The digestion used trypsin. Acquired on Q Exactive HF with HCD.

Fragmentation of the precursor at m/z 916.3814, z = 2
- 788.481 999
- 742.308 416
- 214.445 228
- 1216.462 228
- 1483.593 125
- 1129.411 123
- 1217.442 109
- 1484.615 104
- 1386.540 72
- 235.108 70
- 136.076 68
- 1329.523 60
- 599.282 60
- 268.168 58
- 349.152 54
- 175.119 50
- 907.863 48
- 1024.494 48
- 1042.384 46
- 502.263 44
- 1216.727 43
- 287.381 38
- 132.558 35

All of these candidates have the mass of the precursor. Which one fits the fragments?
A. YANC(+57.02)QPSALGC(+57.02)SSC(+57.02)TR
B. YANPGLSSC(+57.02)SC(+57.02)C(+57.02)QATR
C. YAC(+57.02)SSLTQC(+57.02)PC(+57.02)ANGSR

Option: B; peptide: YANPGLSSC(+57.02)SC(+57.02)C(+57.02)QATR. Matches (b and y ions) = 5 for A, 10 for B and 2 for C.

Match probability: 99%
Interpreted peaks: 175.119 [y1], 1042.384 [y8], 1129.411 [y9], 1216.462 [y10], 1329.523 [y11], 1386.540 [y12], 1483.593 [y13], 742.308 [y13^2], 235.108 [b2], 349.152 [b3], 599.282 [b6-NH3], 907.863 [p-NH3^2], 268.168 [int. PGL], 136.076 [imm. Y]